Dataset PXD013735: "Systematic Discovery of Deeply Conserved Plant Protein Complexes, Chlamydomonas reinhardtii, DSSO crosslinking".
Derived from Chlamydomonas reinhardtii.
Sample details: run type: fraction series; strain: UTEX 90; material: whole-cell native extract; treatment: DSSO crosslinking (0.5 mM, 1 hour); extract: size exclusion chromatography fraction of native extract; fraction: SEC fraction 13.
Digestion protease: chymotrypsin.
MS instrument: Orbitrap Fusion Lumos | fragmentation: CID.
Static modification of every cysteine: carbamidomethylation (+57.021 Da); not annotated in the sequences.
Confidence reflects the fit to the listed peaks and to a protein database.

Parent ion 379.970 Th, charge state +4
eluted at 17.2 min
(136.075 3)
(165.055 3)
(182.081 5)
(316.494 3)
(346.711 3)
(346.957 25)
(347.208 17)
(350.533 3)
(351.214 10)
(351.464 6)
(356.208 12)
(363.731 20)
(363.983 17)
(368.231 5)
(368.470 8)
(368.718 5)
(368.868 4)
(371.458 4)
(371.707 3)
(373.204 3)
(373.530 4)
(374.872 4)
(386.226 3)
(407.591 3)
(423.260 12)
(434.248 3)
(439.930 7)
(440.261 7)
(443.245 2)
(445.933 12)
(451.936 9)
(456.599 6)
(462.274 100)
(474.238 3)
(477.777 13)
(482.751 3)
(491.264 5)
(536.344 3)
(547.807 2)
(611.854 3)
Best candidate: DQRKKPNNIKLY [0.90]
PTMs: none
Formula: C67H113N21O19
Theoretical neutral mass: 1515.8522 Da
Matched intensity: 19%
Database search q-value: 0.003
Organism: Chlamydomonas reinhardtii
Annotation:
- immonium Y, 136.075
- y1, 182.081
- y11^4, 351.214
- y11^4+i, 351.464
- y3, 423.260
- b7^2, 434.248
- b11^3, 445.933
- b8-NH3^2, 482.751
- b8^2, 491.264
- y4, 536.344
- b9^2, 547.807
- b10^2, 611.854